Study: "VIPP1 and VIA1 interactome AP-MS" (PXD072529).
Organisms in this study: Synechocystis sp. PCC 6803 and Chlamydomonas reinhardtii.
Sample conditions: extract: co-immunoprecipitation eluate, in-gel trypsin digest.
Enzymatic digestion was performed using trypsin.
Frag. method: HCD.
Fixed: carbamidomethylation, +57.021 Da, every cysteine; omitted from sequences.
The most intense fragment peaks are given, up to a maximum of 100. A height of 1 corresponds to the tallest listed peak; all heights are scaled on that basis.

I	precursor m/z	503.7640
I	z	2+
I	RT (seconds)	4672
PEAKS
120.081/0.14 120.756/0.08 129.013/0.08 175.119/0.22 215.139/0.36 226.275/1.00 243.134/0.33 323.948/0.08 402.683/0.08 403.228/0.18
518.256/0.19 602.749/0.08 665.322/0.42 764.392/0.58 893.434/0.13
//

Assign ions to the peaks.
{"175.119": "y1", "403.228": "y3", "518.256": "y4", "665.322": "y5", "764.392": "y6", "893.434": "y7", "243.134": "b2", "215.139": "a2", "120.081": "imm F"}

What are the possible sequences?
LEVFDIDR [almost certain]

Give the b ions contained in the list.
b2.

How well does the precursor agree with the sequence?
The expected m/z is 503.7638, making the error +0.3 ppm.

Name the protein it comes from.
SMP-LTD domain-containing protein (CHLRE_01g044650v5, A0A2K3E7M4, Chlamydomonas reinhardtii), residues 660 to 667.

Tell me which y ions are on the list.
y1, y3, y4, y5, y6 and y7.